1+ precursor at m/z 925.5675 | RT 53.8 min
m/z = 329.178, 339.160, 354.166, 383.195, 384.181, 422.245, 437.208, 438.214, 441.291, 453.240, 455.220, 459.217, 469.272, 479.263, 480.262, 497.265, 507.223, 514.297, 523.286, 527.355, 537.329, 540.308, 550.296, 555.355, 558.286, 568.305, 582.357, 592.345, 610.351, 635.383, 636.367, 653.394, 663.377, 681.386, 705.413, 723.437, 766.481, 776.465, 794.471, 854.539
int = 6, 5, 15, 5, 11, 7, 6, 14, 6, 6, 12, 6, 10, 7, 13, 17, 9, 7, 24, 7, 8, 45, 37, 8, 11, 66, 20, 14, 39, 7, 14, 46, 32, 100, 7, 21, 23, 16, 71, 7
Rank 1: APAGGTLLLL
Probability correct: 99%
Next best: none in contention
Formula: C43H76N10O12 | Mass error: -4.5 ppm | Explained intensity: 62% | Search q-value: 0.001 | Species: Homo sapiens | Precursor neutral mass: 924.560 Da | Order not shown by the fragments: A1-T6
Peaks accounted for:
329.178 int(GGTL)
384.181 int(PAGGT)
437.208 b6-18
455.220 b6
497.265 int(PAGGTL)
540.308 a7
550.296 b7-18
568.305 b7
653.394 a8
663.377 b8-18
681.386 b8
766.481 a9
776.465 b9-18
794.471 b9

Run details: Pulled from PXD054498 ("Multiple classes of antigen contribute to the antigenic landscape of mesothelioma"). In terms of species, the sample is from Homo sapiens. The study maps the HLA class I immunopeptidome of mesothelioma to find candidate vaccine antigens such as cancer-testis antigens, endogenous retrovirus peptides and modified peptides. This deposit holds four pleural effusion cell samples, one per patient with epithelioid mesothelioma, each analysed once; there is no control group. Pleural effusion cells lysed; HLA class I complexes immunoprecipitated with W6/32 on Protein A resin, eluted with 10% acetic acid, filtered through a 5 kDa cutoff; Evosep One Whisper 20 SPD, timsTOF Pro 2 DDA with iRT peptides. Sample conditions: material: pleural effusion cells; clinical group: epithelioid malignant pleural mesothelioma; extract: HLA class I peptides (W6/32 immunoprecipitation). The experiment did not involve protease digestion of the sample. Measured on Bruker Daltonics timsTOF series.